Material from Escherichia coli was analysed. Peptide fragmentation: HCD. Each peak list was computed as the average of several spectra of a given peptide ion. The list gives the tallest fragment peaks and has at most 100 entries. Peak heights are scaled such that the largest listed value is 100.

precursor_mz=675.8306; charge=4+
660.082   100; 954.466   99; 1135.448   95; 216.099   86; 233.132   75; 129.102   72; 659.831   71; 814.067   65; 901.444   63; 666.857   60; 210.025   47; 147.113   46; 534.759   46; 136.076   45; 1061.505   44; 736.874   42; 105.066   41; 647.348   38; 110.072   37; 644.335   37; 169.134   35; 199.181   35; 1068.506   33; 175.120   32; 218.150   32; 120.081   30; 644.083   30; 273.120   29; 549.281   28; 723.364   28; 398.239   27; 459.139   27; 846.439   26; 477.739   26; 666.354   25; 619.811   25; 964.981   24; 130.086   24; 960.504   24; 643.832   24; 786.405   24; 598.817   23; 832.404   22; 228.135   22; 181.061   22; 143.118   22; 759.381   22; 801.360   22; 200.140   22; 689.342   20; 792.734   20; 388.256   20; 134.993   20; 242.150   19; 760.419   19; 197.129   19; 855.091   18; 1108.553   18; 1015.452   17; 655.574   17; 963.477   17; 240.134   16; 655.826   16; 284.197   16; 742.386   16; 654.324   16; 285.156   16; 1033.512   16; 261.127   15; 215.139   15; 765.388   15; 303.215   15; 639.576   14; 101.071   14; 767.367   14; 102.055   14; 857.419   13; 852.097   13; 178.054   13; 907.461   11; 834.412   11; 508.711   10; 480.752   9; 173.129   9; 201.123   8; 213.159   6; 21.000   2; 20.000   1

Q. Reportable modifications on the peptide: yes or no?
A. Yes, it carries oxidation on M1 and oxidation on M3.

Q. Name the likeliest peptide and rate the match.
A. M[Oxidation]IM[Oxidation]QVHDELVFEVHKDDVDAVAK (0.99)

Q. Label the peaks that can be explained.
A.
- 660.08: prec-CH4SO++++ isotope
- 233.13: a2
- 129.10: y1-H2O
- 659.83: prec-CH4SO++++
- 814.07: y21+++
- 147.11: y1
- 736.87: y13++
- 110.07: H immonium
- 218.15: y2
- 120.08: F immonium
- 549.28: y10++
- 964.98: y17++
- 130.09: y1-NH3
- 960.50: y9
- 786.41: y14++
- 598.82: y11++
- 832.40: y8
- 200.14: y2-H2O
- 689.34: y18+++
- 388.26: y4
- 242.15: int AVA
- 197.13: b2-CH4SO
- 654.32: y12-H2O++
- 1033.51: y18++
- 261.13: b2
- 101.07: Q immonium
- 102.06: E immonium
- 907.46: y16++
- 508.71: b8++
- 480.75: y9++
- 201.12: y2-NH3